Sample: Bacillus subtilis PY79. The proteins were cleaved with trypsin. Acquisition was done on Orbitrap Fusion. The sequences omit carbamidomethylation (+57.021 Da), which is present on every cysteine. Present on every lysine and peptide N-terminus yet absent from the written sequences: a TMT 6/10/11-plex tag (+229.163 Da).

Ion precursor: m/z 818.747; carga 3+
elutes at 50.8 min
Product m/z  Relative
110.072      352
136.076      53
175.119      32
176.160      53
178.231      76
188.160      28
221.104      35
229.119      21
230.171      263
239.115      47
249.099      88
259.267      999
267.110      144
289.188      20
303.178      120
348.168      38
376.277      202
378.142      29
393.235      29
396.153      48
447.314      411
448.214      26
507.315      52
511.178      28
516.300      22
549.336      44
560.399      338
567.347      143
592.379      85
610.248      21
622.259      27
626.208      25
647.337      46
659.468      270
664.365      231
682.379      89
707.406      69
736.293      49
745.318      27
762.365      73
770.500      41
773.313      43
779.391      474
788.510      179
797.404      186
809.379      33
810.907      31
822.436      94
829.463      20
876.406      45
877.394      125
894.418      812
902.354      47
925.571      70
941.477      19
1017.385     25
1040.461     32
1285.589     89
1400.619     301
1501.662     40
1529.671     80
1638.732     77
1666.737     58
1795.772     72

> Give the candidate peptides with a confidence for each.
YRDN[+0.9840]N[+0.9840]YLDDEHEVIAK
Certainty: 99%
Also possible: none close

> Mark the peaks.
y1 = 376.277; y2 = 447.314; y3 = 560.399; y4 = 659.468; y5 = 788.510; y6 = 925.571; b1 = 393.235; b2 = 549.336; b3 = 664.365; b4 = 779.391; b5 = 894.418; b8 = 1285.589; b9 = 1400.619; b10 = 1529.671; b11 = 1666.737; b12 = 1795.772; y5-H2O = 770.500; b3-NH3 = 647.337; b4-NH3 = 762.365; b5-H2O = 876.406; b5-NH3 = 877.394; b6-NH3 = 1040.461; a10 = 1501.662; a11 = 1638.732; int(LD) = 229.119; int(EH-CO) = 239.115; int(EH-H2O) = 249.099; int(EH) = 267.110; int(EHE-H2O) = 378.142; int(EHE) = 396.153; int(DEHE) = 511.178; immonium H = 110.072; immonium Y = 136.076; intact tag = 230.171

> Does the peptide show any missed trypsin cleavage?
Yes; the enzyme missed 1, after R2.

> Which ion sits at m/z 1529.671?
Peak at m/z 1529.671, assigned b10: the first 10 residues (YRDNNYLDDE), charge 1+.